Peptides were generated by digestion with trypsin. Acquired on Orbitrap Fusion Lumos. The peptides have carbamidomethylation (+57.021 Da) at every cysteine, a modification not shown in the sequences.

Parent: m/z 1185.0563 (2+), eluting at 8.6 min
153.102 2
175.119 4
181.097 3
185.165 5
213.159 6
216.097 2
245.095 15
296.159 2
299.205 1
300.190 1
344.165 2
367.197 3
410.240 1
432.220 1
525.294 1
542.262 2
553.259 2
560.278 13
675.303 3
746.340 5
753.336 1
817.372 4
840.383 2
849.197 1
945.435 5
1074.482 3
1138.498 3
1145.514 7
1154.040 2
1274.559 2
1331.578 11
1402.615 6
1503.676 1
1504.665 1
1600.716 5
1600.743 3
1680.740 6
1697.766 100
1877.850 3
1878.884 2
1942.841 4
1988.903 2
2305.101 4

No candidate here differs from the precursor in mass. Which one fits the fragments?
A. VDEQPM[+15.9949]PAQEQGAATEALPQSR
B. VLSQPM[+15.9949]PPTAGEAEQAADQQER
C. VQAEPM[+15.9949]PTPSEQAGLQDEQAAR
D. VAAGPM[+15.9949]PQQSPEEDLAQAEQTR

Answer: B, VLSQPM[+15.9949]PPTAGEAEQAADQQER.

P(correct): 99%
Ion assignments: 175.119 [y1+]; 432.220 [y3+]; 560.278 [y4+]; 675.303 [y5+]; 746.340 [y6+]; 817.372 [y7+]; 945.435 [y8+]; 1074.482 [y9+]; 1145.514 [y10+]; 1274.559 [y11+]; 1331.578 [y12+]; 1402.615 [y13+]; 1600.716 [y15+]; 1697.766 [y16+]; 213.159 [b2+]; 300.190 [b3+]; 542.262 [y4-H2O+]; 1680.740 [y16-NH3+]; 840.383 [y16-H2O++]; 1877.850 [y18-CH4SO+]; 410.240 [b4-H2O+]; 185.165 [a2+]; 216.097 [internal SQ]; 245.095 [internal PM[+15.9949]]; 296.159 [internal PPT]; 367.197 [internal PPTA]; 553.259 [internal PPTAGE]